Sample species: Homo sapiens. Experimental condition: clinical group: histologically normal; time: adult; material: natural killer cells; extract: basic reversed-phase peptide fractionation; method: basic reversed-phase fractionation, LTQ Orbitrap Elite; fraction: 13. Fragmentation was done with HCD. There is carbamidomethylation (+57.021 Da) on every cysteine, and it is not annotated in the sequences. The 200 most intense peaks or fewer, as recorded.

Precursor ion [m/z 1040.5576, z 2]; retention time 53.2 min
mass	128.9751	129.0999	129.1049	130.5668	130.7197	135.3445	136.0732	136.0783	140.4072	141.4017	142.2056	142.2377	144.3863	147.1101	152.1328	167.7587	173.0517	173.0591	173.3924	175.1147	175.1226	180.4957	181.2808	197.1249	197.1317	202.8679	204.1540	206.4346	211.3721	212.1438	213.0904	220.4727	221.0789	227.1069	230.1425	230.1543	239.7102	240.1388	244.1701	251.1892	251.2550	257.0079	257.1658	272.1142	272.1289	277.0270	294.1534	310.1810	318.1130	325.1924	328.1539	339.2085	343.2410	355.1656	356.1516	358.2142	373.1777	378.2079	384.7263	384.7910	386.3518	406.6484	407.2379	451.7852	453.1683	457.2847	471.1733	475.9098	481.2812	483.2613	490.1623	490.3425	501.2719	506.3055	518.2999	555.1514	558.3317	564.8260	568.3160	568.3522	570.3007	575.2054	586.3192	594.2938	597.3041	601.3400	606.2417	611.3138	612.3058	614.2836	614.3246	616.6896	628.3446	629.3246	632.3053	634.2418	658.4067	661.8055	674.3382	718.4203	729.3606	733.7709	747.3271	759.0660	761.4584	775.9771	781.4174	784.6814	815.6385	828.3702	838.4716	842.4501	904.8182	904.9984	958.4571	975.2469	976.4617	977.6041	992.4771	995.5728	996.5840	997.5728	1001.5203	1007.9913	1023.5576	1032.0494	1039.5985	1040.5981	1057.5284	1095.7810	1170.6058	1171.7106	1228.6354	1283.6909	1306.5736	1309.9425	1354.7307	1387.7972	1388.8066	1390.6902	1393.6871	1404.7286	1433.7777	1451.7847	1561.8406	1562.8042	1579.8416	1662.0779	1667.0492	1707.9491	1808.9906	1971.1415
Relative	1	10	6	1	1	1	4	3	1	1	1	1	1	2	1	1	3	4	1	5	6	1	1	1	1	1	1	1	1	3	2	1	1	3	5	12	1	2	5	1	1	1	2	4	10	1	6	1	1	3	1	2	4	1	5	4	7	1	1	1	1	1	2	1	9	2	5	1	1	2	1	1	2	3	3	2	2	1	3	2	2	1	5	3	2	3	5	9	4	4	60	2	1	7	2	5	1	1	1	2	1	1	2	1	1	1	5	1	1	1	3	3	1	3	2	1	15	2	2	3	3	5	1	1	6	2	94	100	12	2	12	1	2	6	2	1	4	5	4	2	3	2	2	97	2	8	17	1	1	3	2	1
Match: [Carbamyl]-EVTKQPAIISQLDPVNER
Certainty: 99%
Not ruled out: nothing close
Modifications: carbamylation on the N-terminus | Molecular formula: C89H150N26O31 | Theoretical neutral mass: 2079.0960 Da | Mass error: +2.2 ppm | Cleavages seen: 13 of 17 | Precursor neutral mass: 2079.101 Da | Stretches of unproven order: S10-Q11, P14-E17
Fragment matches: b1 at 173.0591; y1 at 175.1226; b2 at 272.1289; b3-H2O at 355.1656; b3 at 373.1777; b4-H2O at 483.2613; b4 at 501.2719; y5-NH3 at 597.3041; b5-H2O at 611.3138; b5-NH3 at 612.3058; y5 at 614.3246; b5 at 629.3246; y6 at 729.3606; y14-H2O^2 at 781.4174; y7 at 842.4501; y16^2 at 904.9984; p-NH3^2 at 1032.0494; y9 at 1057.5284; y10 at 1170.6058; y11 at 1283.6909; y12 at 1354.7307; y13-H2O at 1433.7777; y13 at 1451.7847; y14-H2O at 1561.8406; y14-NH3 at 1562.8042; y14 at 1579.8416; y15 at 1707.9491; y16 at 1808.9906